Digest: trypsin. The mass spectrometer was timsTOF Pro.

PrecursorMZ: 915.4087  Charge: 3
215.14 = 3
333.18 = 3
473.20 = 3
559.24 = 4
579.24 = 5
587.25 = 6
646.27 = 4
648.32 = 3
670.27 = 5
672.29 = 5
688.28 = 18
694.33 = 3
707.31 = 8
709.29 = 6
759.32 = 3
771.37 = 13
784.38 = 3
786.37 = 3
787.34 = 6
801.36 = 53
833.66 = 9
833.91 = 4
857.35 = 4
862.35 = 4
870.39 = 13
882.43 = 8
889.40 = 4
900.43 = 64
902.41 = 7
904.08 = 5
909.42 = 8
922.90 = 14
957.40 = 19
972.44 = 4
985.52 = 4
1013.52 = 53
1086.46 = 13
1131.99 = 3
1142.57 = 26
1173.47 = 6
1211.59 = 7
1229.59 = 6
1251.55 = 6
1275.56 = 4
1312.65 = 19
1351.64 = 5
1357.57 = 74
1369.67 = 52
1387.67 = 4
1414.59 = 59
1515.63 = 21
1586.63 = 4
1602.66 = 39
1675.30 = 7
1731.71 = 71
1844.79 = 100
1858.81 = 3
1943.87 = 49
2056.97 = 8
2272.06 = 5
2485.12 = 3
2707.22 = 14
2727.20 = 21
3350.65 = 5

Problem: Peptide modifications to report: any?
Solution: None.

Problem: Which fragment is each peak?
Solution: {"y3": 333.18, "y5": 579.24, "y6": 707.31, "y8": 957.40, "y9": 1086.46, "y10": 1173.47, "y10^2": 587.25, "y12": 1357.57, "y13": 1414.59, "y14": 1515.63, "y15": 1602.66, "y16": 1731.71, "y17": 1844.79, "y17^2": 922.90, "y18": 1943.87, "y18^2": 972.44, "y19": 2056.97, "y21": 2272.06, "y23^2": 1251.55, "b6": 688.28, "b7": 801.36, "b8": 900.43, "b9": 1013.52, "b10": 1142.57, "b11": 1229.59, "b13": 1387.67, "y16-H2O^2": 857.35, "b6-H2O": 670.27, "b8-H2O": 882.43, "b11-H2O": 1211.59, "b12-H2O": 1312.65, "b13-H2O": 1369.67, "a2": 215.14, "parent-H2O^3": 909.42}

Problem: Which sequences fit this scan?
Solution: IEDDSQIVIESTGPSSESYQDMADK - 99%

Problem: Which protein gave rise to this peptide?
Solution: Actin-depolymerizing factor (AM587_10014269, W2IRR1), residues 34 to 58.

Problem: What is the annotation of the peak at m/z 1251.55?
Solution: The annotation at m/z 1251.55 is y23^2, which stands for the last 23 residues (DDSQIVIESTGPSSESYQDMADK), charge 2+.

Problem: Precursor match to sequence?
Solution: Using the theoretical m/z of 915.4079, one obtains an error of +0.9 ppm.